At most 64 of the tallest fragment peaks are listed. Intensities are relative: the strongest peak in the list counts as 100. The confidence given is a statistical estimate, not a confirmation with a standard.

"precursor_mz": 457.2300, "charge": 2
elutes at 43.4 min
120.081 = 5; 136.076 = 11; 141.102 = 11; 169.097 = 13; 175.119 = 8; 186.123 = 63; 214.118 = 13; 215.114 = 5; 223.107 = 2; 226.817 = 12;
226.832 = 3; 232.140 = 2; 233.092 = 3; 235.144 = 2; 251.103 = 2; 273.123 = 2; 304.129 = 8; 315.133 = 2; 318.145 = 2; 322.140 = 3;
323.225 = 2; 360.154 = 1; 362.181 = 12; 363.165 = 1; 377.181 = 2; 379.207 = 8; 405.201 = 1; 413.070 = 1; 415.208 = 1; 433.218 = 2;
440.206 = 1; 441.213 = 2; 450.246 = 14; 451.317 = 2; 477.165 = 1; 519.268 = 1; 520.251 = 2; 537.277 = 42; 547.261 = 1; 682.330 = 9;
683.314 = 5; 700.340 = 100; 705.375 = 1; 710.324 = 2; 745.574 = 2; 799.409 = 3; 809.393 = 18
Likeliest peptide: NVYSAFGR (secure)
Molecular formula: C41H60N12O12; Error: +0.1 ppm; Matched intensity: 78%; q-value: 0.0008; Protein's organism: Bdellovibrio bacteriovorus; Neutral mass: 912.445 Da; Residues whose order the peaks leave open: none
Explained peaks: 120.081 -> Imm-F, 136.076 -> Imm-Y, 175.119 -> y1, 186.123 -> a2, 214.118 -> b2, 215.114 -> y2-NH3, 223.107 -> int. YS-CO, 232.140 -> y2, 233.092 -> int. YS-H2O, 251.103 -> int. YS, 304.129 -> int. YSA-H2O, 322.140 -> int. YSA, 360.154 -> b3-NH3, 362.181 -> y3-NH3, 363.165 -> int. SAFG, 377.181 -> b3, 379.207 -> y3, 433.218 -> y4-NH3, 450.246 -> y4, 519.268 -> y5-H2O, 520.251 -> y5-NH3, 537.277 -> y5, 683.314 -> y6-NH3, 700.340 -> y6, 799.409 -> y7

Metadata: The protease used was trypsin. Spectrometer: Orbitrap Fusion Lumos.